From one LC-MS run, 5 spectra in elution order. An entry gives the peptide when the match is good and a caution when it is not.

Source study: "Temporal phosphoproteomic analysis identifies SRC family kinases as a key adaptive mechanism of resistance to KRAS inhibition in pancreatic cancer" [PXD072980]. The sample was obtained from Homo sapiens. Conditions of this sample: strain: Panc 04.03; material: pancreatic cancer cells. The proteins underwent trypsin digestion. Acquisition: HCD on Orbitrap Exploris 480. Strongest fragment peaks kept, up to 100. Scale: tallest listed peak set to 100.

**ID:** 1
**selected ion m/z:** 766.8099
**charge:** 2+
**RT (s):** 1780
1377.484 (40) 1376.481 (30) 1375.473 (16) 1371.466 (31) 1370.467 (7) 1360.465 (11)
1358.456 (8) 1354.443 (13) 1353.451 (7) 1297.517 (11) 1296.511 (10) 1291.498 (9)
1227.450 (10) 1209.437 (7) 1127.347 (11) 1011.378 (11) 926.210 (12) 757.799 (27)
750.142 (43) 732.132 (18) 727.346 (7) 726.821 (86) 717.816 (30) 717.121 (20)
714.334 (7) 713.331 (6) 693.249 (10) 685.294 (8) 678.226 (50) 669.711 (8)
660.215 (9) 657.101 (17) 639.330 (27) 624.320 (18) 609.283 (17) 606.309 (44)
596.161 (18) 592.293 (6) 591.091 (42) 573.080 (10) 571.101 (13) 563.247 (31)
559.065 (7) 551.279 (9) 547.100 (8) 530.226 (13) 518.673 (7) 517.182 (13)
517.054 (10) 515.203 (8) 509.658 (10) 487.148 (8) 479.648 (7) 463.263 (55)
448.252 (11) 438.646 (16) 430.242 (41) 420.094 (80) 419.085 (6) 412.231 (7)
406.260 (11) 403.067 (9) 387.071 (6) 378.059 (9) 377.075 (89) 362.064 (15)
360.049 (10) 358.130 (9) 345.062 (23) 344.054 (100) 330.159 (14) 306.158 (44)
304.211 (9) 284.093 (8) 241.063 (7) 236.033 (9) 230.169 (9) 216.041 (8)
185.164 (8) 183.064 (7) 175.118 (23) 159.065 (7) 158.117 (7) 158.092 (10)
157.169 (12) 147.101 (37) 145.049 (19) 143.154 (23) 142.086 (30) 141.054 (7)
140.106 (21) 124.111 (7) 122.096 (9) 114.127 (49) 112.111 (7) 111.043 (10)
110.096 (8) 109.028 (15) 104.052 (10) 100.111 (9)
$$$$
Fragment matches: 175.118 (y1 +R) | 306.158 (y2 +M) | 1127.347 (y8) | 406.260 (b1 +[TMTpro]-T) | 1011.378 (b5) | 1227.450 (b7 +SE) | 158.092 (y1-17) | 1209.437 (b7-18) | 717.816 (parent-98^2) | 757.799 (parent-18^2) | 104.052 (immonium M) | 216.041 (immonium Y(ph))
Best hit: [TMTpro]-TC[Carbamidomethyl]SDY[Phospho]SEMR
ID confidence: very likely
Intensity explained: 11% | Precursor neutral mass: 1531.605 Da

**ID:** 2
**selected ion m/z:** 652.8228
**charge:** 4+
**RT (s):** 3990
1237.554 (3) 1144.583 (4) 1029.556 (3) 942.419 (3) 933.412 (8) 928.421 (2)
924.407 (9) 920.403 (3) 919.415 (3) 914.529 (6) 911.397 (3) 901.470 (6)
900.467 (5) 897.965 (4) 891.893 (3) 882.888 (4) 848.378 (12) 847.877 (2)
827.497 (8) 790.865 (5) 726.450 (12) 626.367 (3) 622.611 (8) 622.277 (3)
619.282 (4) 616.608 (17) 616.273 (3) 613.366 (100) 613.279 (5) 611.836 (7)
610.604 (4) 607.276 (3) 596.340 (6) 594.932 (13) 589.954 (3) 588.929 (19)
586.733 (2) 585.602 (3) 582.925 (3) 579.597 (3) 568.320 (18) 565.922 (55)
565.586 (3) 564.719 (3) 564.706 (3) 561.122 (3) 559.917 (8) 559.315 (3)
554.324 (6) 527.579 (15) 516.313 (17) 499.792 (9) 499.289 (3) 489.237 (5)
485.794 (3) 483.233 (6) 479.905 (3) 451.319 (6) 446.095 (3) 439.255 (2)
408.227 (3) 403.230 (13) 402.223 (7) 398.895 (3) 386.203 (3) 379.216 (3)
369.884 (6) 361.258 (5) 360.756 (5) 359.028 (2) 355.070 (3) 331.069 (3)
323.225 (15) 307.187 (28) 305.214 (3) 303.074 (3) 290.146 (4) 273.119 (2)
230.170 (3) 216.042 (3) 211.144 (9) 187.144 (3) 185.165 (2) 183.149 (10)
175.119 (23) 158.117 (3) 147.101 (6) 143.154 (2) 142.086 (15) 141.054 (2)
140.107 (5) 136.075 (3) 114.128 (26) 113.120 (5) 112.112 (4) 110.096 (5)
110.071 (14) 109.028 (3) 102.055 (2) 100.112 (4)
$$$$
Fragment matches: 175.119 (y1 +R) | 290.146 (y2 +D) | 403.230 (y3 +L) | 516.313 (y4 +L) | 613.366 (y5 +P) | 307.187 (y5^2) | 379.216 (y7^2 +SG) | 273.119 (y2-17) | 386.203 (y3-17) | 499.289 (y4-17) | 596.340 (y5-17) | 439.255 (internal PLLD) | 136.075 (immonium Y) | 216.042 (immonium Y(ph)) | 305.214 (cleaved tag)
Best hit: [TMTpro]-DK[TMTpro]ASFRNY[Phospho]T[Phospho]SGPLLDR
ID confidence: toss-up
Alternatives: [TMTpro]-DK[TMTpro]ASFRNY[Phospho]TS[Phospho]GPLLDR, long shot; [TMTpro]-DK[TMTpro]AS[Phospho]FRNY[Phospho]TSGPLLDR, long shot
Precursor neutral mass: 2607.262 Da

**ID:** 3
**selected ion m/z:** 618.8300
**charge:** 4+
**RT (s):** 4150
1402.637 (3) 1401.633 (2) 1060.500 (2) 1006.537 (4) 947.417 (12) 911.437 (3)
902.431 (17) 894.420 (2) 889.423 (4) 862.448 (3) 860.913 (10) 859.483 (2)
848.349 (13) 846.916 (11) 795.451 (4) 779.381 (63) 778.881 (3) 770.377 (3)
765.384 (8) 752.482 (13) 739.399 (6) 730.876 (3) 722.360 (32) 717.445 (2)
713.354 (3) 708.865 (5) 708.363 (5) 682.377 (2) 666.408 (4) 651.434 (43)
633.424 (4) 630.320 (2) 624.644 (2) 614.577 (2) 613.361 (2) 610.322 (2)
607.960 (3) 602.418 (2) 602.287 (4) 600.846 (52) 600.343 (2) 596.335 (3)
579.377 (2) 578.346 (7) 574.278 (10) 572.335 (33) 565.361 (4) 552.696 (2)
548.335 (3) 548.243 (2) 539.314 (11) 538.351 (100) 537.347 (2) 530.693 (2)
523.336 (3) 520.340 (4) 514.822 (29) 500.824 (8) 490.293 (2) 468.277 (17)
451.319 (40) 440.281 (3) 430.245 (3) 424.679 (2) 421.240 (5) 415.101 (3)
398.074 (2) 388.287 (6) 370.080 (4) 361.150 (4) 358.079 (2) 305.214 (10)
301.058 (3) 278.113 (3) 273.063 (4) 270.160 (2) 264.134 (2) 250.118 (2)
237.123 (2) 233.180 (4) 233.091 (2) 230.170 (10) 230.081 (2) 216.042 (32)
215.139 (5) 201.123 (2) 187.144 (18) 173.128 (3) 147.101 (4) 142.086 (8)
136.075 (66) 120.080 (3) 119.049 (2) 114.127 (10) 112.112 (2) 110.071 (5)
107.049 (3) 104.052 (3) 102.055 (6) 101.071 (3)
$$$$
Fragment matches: 451.319 (y1 +K[TMTpro]) | 538.351 (y2 +S) | 651.434 (y3 +L) | 752.482 (y4 +T) | 468.277 (b1 +[TMTpro]-Y) | 539.314 (b2 +A) | 596.335 (b3 +G) | 514.822 (b4^2 +K[TMTpro]) | 572.335 (b5^2 +D) | 600.846 (b6^2 +G) | 722.360 (b7^2 +Y[Phospho]) | 779.381 (b8^2 +N) | 860.913 (b9^2 +Y) | 911.437 (b10^2 +T) | 520.340 (y2-18) | 633.424 (y3-18) | 713.354 (b7-18^2) | 770.377 (b8-18^2) | 902.431 (b10-18^2) | 440.281 (a1) | 614.577 (parent-17^4) | 173.128 (internal LS-28) | 187.144 (internal TL-28) | 201.123 (internal LS) | 215.139 (internal TL) | 250.118 (internal NY-28) | 273.063 (internal GY[Phospho]-28) | 278.113 (internal NY) | 301.058 (internal GY[Phospho]) | 358.079 (internal Y[Phospho]N) | 415.101 (internal GY[Phospho]N) | 548.335 (internal K[TMTpro]D) | 136.075 (immonium Y) | 216.042 (immonium Y(ph)) | 305.214 (cleaved tag)
Best hit: [TMTpro]-YAGK[TMTpro]DGY[Phospho]NYTLSK[TMTpro]
ID confidence: likely
Alternatives: [TMTpro]-YAGK[TMTpro]DGYNY[Phospho]TLSK[TMTpro], long shot
Precursor neutral mass: 2471.291 Da

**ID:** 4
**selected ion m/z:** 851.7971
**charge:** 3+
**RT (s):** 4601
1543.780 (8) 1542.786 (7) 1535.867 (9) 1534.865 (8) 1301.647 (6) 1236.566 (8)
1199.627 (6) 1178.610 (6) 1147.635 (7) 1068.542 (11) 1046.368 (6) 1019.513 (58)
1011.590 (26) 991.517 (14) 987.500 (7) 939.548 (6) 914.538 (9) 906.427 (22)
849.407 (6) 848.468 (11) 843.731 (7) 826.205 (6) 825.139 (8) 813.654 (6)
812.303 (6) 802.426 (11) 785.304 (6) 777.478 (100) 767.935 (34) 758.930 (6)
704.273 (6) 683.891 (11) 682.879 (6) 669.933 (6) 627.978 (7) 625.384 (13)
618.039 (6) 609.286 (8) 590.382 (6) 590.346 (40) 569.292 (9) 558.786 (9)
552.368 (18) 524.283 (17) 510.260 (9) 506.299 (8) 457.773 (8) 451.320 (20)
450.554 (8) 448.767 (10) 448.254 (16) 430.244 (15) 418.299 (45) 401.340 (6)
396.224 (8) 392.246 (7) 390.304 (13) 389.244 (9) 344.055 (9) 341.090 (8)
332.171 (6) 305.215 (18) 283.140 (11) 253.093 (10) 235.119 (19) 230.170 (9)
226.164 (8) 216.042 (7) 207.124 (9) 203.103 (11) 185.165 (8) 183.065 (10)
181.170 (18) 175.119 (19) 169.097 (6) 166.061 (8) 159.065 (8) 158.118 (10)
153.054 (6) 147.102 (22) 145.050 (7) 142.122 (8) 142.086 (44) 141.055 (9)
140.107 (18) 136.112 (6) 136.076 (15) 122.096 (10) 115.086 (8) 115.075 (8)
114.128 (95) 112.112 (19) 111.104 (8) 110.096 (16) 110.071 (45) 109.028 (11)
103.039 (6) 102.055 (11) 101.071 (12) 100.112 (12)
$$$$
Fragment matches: 451.320 (y1 +K[TMTpro]) | 226.164 (y1^2) | 552.368 (y2 +T) | 777.478 (y4 +PQ) | 389.244 (y4^2) | 914.538 (y5 +H) | 457.773 (y5^2) | 1011.590 (y6 +P) | 506.299 (y6^2) | 683.891 (y10^2) | 1534.865 (y12 +PA) | 767.935 (y12^2) | 1068.542 (y17^2) | 418.299 (b1 +[TMTpro]-I) | 849.407 (b4 +STY[Phospho]) | 906.427 (b5 +G) | 1019.513 (b6 +L) | 1301.647 (b10) | 1542.786 (b12 +IQ) | 448.767 (y5-18^2) | 758.930 (y12-18^2) | 390.304 (a1) | 991.517 (a6) | 283.140 (internal PAGG) | 332.171 (internal PHP) | 396.224 (internal GIQP) | 524.283 (internal PAGGIQ) | 101.071 (immonium Q) | 110.071 (immonium H) | 136.076 (immonium Y) | 216.042 (immonium Y(ph)) | 305.215 (cleaved tag) | 1535.867 (y12 isotope) | 1543.780 (b12 isotope)
Best hit: [TMTpro]-ISTY[Phospho]GLPAGGIQPHPQTK[TMTpro]
ID confidence: near certain
Intensity explained: 44% | Precursor neutral mass: 2552.369 Da

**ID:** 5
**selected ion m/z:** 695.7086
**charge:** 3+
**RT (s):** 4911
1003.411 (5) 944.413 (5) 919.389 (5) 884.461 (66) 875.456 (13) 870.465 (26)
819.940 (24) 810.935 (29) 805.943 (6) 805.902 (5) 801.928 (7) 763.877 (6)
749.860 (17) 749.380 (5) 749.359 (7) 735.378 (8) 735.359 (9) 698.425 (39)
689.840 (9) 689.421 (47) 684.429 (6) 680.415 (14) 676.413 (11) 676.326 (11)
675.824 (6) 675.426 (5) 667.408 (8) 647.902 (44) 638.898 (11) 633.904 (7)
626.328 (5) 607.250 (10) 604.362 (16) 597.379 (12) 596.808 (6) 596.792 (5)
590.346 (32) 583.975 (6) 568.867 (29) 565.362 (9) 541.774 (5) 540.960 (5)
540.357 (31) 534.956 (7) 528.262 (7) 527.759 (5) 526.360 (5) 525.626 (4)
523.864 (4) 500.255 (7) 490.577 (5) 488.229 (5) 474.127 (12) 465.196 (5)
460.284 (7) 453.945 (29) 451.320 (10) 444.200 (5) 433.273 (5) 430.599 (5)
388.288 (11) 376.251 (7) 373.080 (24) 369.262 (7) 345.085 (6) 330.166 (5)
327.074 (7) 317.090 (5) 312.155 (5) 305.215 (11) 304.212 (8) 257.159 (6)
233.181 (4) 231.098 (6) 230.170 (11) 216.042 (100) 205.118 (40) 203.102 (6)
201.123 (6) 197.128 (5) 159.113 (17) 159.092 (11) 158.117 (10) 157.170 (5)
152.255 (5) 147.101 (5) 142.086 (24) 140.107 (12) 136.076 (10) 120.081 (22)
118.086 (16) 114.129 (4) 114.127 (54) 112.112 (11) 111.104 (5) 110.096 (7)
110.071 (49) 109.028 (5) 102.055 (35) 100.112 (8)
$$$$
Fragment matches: 118.086 (y1 +V) | 205.118 (y2 +S) | 369.262 (b1^2 +[TMTpro]-K[TMTpro]) | 540.357 (b5^2) | 568.867 (b6^2 +G) | 597.379 (b7^2 +G) | 647.902 (b8^2 +T) | 698.425 (b9^2 +T) | 819.940 (b10^2 +Y[Phospho]) | 884.461 (b11^2 +E) | 638.898 (b8-18^2) | 689.421 (b9-18^2) | 810.935 (b10-18^2) | 875.456 (b11-18^2) | 312.155 (internal EIS-18) | 330.166 (internal EIS) | 474.127 (internal TY[Phospho]E) | 102.055 (immonium E) | 136.076 (immonium Y) | 216.042 (immonium Y(ph)) | 305.215 (cleaved tag)
Best hit: [TMTpro]-K[TMTpro]VSGVGGTTY[Phospho]EISV
ID confidence: very likely
Intensity explained: 43% | Precursor neutral mass: 2084.104 Da